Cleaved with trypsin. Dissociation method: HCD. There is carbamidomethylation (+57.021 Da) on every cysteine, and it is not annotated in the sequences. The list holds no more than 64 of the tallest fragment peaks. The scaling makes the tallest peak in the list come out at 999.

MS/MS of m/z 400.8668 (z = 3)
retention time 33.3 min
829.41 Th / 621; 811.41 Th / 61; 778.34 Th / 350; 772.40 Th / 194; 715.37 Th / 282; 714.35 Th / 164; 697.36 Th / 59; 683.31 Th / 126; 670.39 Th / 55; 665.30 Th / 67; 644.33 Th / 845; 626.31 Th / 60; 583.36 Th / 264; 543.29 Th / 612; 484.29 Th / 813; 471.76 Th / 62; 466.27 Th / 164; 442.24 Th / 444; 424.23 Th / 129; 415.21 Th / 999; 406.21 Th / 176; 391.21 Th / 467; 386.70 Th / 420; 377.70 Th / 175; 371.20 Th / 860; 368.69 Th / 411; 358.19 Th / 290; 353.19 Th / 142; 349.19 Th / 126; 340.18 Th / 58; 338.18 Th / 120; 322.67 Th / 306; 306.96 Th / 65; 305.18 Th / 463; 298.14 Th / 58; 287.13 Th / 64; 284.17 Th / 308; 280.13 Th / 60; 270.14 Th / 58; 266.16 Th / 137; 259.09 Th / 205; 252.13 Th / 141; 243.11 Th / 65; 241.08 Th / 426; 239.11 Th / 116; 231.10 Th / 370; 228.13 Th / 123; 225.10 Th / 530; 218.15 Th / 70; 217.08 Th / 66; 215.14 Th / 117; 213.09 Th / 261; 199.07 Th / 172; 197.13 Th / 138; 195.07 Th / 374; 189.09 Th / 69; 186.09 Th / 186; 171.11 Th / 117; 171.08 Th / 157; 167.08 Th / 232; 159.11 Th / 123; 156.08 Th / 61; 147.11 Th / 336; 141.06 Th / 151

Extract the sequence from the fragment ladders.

With m/z 400.8668 and charge 3+, the precursor has a neutral mass of 1199.579 Da.

With water plus a proton (19.018) as the starting point, the y ladder from the C-terminus reads:
y1 147.11: +128.09 = K
y2 218.15: +71.04 = A
y3 305.18: +87.03 = S
y4 442.24: +137.06 = H
y5 543.29: +101.05 = T
y6 644.33: +101.04 = T
y7 715.37: +71.04 = A
y8 772.40: +57.03 = G
y9 829.41: +57.01 = G
Spacing between the final y ion and MH+: 371.18 = a stretch that the mass alone does not identify

That gives [gap 371.18]GGATTHSAK; these steps do not settle the rest.

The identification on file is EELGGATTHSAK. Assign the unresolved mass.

EEL weighs 371.169, for the gap of 371.18.
The whole peptide comes to 1199.578 Da, against 1199.579 measured.

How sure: 99%
Peaks accounted for:
m/z 147.11: y(1)+
m/z 218.15: y(2)+
m/z 305.18: y(3)+
m/z 442.24: y(4)+
m/z 543.29: y(5)+
m/z 644.33: y(6)+
m/z 322.67: y(6)++
m/z 715.37: y(7)+
m/z 358.19: y(7)++
m/z 772.40: y(8)+
m/z 386.70: y(8)++
m/z 829.41: y(9)+
m/z 415.21: y(9)++
m/z 471.76: y(10)++
m/z 259.09: b(2)+
m/z 424.23: y(4)-H2O+
m/z 697.36: y(7)-H2O+
m/z 349.19: y(7)-H2O++
m/z 377.70: y(8)-H2O++
m/z 811.41: y(9)-H2O+
m/z 406.21: y(9)-H2O++
m/z 241.08: b(2)-H2O+
m/z 231.10: a(2)+
m/z 171.11: LG internal
m/z 186.09: GGA internal
m/z 225.10: HS internal
m/z 228.13: LGG internal
m/z 239.11: TH internal
m/z 287.13: GGAT internal
Likely co-fragmented peptide: ESVLSHK, charge 2, m/z 400.22; its peaks: b(2)+ 217.08, y(2)+ 284.17, y(3)+ 371.20, y(4)+ 484.29, y(5)+ 583.36, y(6)+ 670.39